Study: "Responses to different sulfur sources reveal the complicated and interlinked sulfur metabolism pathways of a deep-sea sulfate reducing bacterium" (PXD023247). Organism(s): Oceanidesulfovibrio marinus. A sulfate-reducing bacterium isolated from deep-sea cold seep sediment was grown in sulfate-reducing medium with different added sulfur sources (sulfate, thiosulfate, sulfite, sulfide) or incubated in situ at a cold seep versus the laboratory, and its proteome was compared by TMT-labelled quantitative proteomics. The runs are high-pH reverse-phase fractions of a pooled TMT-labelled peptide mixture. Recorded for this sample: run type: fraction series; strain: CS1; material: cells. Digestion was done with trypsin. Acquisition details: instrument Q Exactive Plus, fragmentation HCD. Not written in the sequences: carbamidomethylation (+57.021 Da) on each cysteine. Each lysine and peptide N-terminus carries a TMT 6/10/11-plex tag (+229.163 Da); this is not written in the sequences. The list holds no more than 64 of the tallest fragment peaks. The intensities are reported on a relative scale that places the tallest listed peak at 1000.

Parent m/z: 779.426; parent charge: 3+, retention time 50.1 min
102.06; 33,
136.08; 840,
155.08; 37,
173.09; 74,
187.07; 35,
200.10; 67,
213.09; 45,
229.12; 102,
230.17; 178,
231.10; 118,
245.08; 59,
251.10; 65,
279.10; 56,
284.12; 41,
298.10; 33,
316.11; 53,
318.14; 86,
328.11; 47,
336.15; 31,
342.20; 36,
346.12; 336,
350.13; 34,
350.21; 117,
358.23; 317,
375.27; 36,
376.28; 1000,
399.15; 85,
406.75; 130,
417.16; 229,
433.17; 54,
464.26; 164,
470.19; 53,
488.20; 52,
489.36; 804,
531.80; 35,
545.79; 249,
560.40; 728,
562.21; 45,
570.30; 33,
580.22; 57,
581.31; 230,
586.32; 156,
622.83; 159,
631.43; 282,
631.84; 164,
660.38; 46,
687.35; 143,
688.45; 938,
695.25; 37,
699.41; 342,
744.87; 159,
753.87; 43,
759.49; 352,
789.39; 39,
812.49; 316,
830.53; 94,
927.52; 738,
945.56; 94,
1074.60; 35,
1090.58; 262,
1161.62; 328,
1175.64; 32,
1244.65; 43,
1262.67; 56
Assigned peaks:
y(1) 376.28
y(2) 489.36
y(3) 560.40
y(4) 631.43
y(5) 688.45
y(6) 759.49
y(7) 830.53
y(8) 945.56
y(9) 1074.60
y(10) 1175.64
b(1) 358.23
b(3) 586.32
b(4) 699.41
b(5) 812.49
b(6) 927.52
b(7) 1090.58
b(8) 1161.62
b(9) 1262.67
b(9)-18 1244.65
AT-18 internal 155.08
AT internal 173.09
DA internal 187.07
AAG internal 200.10
TE-18 internal 213.09
LD internal 229.12
TE internal 231.10
ED internal 245.08
DY-28 internal 251.10
DY internal 279.10
EDA-18 internal 298.10
EDA internal 316.11
YAT-18 internal 318.14
TED-18 internal 328.11
YAT internal 336.15
LLD internal 342.20
TED internal 346.12
DYA internal 350.13
ATED internal 417.16
PMLLD internal 570.30
E immonium 102.06
Y immonium 136.08
cleaved tag 230.17
First choice: QPMLLDYATEDAAGAALK (prob. 99%)
Modifications: only the fixed ones
Calculated mass: 2335.2499 Da
Share of listed intensity explained: 82%
Backbone bonds with an ion: 16 of 17
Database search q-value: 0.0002
Neutral mass: 2335.256 Da
Stretches of unproven order: P2-M3